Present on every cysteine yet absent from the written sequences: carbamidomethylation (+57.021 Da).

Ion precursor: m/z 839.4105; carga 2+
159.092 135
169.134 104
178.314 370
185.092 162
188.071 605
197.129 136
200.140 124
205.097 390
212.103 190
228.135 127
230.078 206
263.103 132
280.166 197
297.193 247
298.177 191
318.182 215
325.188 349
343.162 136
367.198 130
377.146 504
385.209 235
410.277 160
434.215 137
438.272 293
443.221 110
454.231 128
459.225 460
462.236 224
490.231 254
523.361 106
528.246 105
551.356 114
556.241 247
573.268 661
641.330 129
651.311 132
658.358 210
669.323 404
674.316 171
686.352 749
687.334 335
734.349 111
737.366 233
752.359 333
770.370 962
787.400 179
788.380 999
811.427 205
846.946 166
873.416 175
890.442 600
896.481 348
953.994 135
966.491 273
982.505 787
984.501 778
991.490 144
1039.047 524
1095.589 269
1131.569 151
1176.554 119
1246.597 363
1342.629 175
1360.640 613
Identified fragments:
  205.097 y1 +W
  318.182 y2 +I
  890.442 y7
  991.490 y8 +T
  185.092 b2 +PS
  298.177 b3 +I
  385.209 b4 +S
  687.334 b8
  788.380 b9 +T
  984.501 b11 +PV
  1131.569 b12 +F
  1246.597 b13 +D
  1360.640 b14 +N
  873.416 y7-NH3
  280.166 b3-H2O
  367.198 b4-H2O
  454.231 b5-H2O
  669.323 b8-H2O
  770.370 b9-H2O
  966.491 b11-H2O
  1342.629 b14-H2O
  169.134 PV-CO internal
  197.129 PV internal
  200.140 NI-CO internal
  228.135 NI internal
  230.078 DN internal
  263.103 FD internal
  343.162 DNI internal
  377.146 FDN internal
  459.225 PVFD internal
  490.231 FDNI internal
  573.268 PVFDN internal
  686.352 PVFDNI internal
  159.092 imm. W
Putative peptide: PSISSSGATPVFDNIW
ID confidence: 99%
Alternative assignments: none
Molecular formula: C76H112N18O25 | Intensity explained: 61% | Bonds covered: 10 of 15 | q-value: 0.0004

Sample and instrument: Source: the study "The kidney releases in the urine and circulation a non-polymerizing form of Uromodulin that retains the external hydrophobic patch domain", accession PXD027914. Taxonomy: Homo sapiens. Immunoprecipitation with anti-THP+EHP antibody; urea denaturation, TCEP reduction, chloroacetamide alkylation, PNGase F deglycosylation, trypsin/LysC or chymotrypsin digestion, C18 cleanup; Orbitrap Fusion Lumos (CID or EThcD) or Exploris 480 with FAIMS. Sample details: method: Orbitrap Fusion Lumos, chymotrypsin digest, EThcD. The digest was prepared with chymotrypsin. Tandem mass spectra were obtained by HCD.